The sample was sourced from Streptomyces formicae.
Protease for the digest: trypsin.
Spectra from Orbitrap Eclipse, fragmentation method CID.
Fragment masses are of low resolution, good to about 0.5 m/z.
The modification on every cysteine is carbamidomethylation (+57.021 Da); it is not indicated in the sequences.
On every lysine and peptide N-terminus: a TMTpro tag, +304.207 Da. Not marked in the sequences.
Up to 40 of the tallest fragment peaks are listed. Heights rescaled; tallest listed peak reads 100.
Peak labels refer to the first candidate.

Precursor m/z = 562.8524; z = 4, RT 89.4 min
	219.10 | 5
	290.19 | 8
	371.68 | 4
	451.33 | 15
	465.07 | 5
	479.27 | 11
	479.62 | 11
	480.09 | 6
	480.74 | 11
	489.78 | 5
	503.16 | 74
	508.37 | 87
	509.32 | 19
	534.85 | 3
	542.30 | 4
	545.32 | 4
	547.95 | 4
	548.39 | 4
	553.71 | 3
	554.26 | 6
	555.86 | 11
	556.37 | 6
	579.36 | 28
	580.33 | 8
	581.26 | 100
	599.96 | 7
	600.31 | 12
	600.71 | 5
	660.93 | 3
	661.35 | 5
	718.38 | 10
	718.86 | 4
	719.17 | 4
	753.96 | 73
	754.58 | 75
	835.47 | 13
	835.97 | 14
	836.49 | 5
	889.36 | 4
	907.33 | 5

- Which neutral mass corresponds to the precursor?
  The m/z less the proton mass (1.00728), all multiplied by 4, is 2247.380 Da.

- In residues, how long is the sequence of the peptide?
  Residues: 12.

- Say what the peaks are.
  [(451.33, "y1"), (508.37, "y2"), (579.36, "y3"), (290.19, "y3++"), (371.68, "y4++"), (465.07, "y6++"), (555.86, "b4++"), (660.93, "b6++"), (718.38, "b7++"), (753.96, "b8++"), (835.97, "b9++"), (509.32, "y2 M+1"), (580.33, "y3 M+1")]

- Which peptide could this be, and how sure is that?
  KLLFPLDAYAGK
Chance of being right: 0.99
Other candidates: none

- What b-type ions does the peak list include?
  b4, b6, b7, b8 and b9.

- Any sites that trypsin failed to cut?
  The sequence shows 1: after K1.

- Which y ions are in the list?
  y1, y2, y3, y4 and y6.

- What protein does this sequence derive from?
  Putative secreted protease (KY5_3060c, A0A291Q939), residues 561 to 572.